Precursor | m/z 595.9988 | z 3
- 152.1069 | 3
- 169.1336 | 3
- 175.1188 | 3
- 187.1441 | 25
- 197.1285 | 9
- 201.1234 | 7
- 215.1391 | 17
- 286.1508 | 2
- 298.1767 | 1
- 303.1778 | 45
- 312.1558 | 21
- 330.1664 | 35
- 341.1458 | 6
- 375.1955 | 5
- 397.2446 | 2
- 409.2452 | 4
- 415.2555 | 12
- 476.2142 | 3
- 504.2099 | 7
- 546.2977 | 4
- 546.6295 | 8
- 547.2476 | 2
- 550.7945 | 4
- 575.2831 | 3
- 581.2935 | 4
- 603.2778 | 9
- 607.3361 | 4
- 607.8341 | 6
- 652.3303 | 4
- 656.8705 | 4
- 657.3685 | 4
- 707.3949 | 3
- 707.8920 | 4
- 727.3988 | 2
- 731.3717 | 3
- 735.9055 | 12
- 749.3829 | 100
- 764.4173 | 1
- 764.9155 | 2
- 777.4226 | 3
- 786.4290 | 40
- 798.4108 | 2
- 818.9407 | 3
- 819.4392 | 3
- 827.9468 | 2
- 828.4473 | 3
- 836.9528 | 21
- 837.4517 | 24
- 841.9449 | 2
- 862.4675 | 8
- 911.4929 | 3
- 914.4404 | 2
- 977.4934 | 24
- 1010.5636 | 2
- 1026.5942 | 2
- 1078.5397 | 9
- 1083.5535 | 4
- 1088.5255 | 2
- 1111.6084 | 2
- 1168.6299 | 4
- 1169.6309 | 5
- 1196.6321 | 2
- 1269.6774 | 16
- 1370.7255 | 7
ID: ITTGTVLGIIRNEDQR
Reliability: 99%
Modified residues: none
Elemental formula: C75H132N24O26
Calculated monoisotopic mass: 1784.9745 Da
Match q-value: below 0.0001
From protein: Secretion system C-terminal sorting domain-containing protein (Fjoh_2150, A5FHZ4)
Protein positions: 36-51
Observed mass: 1784.975 Da
Stretches of unproven order: G8-N12, E13-D14
Fragment ions:
175.12 → y1
187.14 → a2
197.13 → b2-H2O
215.14 → b2
286.15 → y2-NH3
298.18 → b3-H2O
303.18 → y2
547.25 → y4
550.79 → y9²⁺
607.34 → y10²⁺
607.83 → y10²⁺ iso1
656.87 → y11²⁺
657.37 → y11²⁺ iso1
707.39 → y12²⁺
707.89 → y12²⁺ iso1
727.40 → y13-NH3²⁺
735.91 → y13²⁺
777.42 → y14-H2O²⁺
786.43 → y14²⁺
827.95 → y15-H2O²⁺
828.45 → y15-NH3²⁺
836.95 → y15²⁺
837.45 → y15²⁺ iso1
1083.55 → y9-NH3
1196.63 → y10-NH3
Further peaks fit a co-eluting peptide: LTDIPAGDYVK, 2+, precursor 596.32. Ions: b3 330.17, y3 409.25, y5 581.29, y6 652.33, y7 749.38, y8 862.47, y9 977.49, y10 1078.54

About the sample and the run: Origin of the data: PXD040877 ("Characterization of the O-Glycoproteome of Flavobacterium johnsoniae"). Source species: Flavobacterium johnsoniae UW101. Conditions of this sample: strain: UW101; extract: SDS-PAGE gel bands, trypsin digest. The digesting enzyme was trypsin. Source instrument: Orbitrap Fusion Lumos.